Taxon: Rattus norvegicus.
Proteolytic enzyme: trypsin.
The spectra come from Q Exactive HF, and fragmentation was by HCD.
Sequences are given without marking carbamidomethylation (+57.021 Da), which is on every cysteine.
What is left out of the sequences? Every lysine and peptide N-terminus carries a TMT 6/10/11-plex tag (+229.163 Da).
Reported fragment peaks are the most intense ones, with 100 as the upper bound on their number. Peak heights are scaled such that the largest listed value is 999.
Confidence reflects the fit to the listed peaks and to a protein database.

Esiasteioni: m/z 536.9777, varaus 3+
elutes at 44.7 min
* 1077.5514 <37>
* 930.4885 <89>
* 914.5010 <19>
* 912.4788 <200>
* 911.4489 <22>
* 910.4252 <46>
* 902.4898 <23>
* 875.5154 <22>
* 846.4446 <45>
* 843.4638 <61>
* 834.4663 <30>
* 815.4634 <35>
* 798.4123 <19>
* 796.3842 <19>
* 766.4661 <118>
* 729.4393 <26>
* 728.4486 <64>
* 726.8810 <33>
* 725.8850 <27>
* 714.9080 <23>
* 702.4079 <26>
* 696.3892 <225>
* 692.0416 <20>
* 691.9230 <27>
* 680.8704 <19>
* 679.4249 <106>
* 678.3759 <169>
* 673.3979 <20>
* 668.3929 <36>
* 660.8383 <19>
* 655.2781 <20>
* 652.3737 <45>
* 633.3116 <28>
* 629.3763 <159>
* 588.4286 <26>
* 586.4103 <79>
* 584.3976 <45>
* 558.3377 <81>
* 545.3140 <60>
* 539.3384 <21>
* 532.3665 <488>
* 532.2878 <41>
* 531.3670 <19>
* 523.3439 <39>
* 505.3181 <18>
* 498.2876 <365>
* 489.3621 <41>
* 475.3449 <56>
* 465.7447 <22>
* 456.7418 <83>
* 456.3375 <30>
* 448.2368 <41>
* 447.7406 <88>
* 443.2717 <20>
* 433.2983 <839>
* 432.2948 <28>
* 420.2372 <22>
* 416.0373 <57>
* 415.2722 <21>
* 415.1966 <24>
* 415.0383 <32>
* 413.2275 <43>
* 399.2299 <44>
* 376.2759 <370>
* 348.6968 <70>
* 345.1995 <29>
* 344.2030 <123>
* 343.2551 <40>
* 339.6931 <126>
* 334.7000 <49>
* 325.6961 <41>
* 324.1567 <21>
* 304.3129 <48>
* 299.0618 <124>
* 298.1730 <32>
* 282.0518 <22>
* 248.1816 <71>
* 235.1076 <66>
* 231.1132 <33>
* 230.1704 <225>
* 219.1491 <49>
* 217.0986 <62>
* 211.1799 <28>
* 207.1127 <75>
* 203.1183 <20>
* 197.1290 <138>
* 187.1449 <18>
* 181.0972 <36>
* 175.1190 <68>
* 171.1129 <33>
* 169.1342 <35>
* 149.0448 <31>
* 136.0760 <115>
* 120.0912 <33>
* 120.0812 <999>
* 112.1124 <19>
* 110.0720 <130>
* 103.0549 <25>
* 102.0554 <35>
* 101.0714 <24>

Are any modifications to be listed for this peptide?
None to report.

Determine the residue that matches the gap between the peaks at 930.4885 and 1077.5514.
Delta = 147.0629; match: phenylalanine (F) (residue mass 147.0684).

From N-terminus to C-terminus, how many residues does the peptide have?
Number of residues: 12.

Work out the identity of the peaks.
imm(F) (120.08) | int FS-CO (207.11) | int FS-H2O (217.10) | tag ion (230.17) | int FS (235.11) | y1 (376.28) | y2 (433.30) | b4 (498.29) | y3 (532.37) | a6 (668.39) | b6-H2O (678.38) | b6 (696.39) | y5 (766.47) | a7 (815.46) | b7 (843.46) | a8 (902.49) | b8-H2O (912.48) | b8 (930.49) | b9 (1077.55)

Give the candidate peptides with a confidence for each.
GGPGPTFSFVGK (confidence 99%)

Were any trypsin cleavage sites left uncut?
Missed sites: 0.

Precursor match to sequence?
The calculated m/z is 536.9765, so the error is +2.2 ppm.